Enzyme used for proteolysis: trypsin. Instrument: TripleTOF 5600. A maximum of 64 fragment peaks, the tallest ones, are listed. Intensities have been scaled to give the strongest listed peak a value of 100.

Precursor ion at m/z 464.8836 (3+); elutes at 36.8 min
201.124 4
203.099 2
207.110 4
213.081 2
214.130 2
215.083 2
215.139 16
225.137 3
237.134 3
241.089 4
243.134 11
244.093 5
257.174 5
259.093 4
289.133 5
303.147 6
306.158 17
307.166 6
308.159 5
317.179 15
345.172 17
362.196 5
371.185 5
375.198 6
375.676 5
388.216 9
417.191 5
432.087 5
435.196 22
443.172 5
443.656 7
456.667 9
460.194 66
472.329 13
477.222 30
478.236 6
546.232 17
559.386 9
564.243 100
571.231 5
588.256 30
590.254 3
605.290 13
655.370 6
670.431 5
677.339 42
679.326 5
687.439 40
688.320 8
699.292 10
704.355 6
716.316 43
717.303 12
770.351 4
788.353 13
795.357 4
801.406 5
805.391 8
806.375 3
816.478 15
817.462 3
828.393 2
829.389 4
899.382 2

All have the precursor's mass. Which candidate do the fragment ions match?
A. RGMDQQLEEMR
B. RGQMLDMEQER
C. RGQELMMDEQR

Candidate A, RGMDQQLEEMR.

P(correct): 0.99
Peak annotations:
mz,ion
564.243,y4
460.194,b4
716.316,b6
677.339,y5
588.256,b5
435.196,y3
546.232,y4-18
345.172,b3
306.158,y2
215.139,internal LE-28
317.179,a3
788.353,y6-17
243.134,internal LE
699.292,b6-17
688.320,a6
805.391,y6
801.406,a7
417.191,y3-18
244.093,internal DQ
443.172,b4-17
571.231,b5-17
289.133,y2-17
259.093,internal EE
829.389,b7
590.254,y9^2
214.130,b2